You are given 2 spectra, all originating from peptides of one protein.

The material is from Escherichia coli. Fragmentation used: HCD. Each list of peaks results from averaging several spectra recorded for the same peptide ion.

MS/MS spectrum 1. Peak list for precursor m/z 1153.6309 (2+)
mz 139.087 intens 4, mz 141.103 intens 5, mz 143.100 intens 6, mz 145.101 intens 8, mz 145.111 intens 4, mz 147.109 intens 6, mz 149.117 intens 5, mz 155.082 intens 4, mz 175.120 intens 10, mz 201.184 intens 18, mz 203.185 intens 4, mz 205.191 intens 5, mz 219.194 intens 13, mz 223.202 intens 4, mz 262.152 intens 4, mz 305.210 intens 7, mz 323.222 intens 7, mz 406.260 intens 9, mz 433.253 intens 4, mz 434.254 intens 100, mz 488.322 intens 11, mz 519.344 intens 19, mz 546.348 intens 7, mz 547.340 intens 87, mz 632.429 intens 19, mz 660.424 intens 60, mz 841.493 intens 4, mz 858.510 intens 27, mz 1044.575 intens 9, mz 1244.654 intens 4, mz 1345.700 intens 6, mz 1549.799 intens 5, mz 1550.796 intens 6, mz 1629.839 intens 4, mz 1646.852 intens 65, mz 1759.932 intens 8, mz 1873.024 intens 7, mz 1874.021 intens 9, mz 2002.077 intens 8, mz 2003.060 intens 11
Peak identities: 175.120 (y1) | 262.152 (y2) | 488.322 (y4) | 858.510 (y7) | 1044.575 (y9) | 1244.654 (y11) | 1345.700 (y12) | 1549.799 (y14) | 1646.852 (y15) | 1759.932 (y16) | 1873.024 (y17) | 434.254 (b1) | 547.340 (b2) | 660.424 (b3) | 841.493 (y7-NH3) | 1629.839 (y15-NH3) | 406.260 (a1) | 519.344 (a2) | 632.429 (a3) | 155.082 (int PG) | 305.210 (tag ion) | 1550.796 (y14 M+1) | 1874.021 (y17 M+1)
Proposed sequence: (itraq8)-ELLPGFTAEADQLELLSR (high)

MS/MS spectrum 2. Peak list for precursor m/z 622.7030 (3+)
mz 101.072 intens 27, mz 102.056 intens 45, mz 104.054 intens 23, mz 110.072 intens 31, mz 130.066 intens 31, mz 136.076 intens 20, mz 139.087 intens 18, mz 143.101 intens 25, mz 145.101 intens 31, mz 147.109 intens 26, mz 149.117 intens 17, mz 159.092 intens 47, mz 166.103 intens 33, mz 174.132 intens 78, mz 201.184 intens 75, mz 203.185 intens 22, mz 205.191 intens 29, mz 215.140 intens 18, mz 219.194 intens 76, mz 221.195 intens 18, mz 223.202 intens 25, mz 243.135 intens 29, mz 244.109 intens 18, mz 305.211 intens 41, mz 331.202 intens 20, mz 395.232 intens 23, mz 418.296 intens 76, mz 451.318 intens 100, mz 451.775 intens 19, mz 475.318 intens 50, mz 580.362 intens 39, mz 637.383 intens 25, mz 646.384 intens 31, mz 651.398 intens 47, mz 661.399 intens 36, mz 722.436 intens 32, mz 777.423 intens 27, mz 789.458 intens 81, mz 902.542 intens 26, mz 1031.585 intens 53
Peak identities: 451.318 (y1) | 580.362 (y2) | 651.398 (y3) | 722.436 (y4) | 418.296 (b1) | 475.318 (b2) | 661.399 (b3) | 789.458 (b4) | 902.542 (b5) | 1031.585 (b6) | 101.072 (Q immonium) | 102.056 (E immonium) | 159.092 (W immonium) | 305.211 (tag ion)
Proposed sequence: (itraq8)-IGWQLELAAEK(itraq8) (high)

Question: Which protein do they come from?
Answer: Probable ketoamine kinase YniA (yniA, P77739).

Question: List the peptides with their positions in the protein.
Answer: ELLPGFTAEADQLELLSR (50-67), IGWQLELAAEK (152-162).

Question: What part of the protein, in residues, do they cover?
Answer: 29 of 286 residues covered (10%).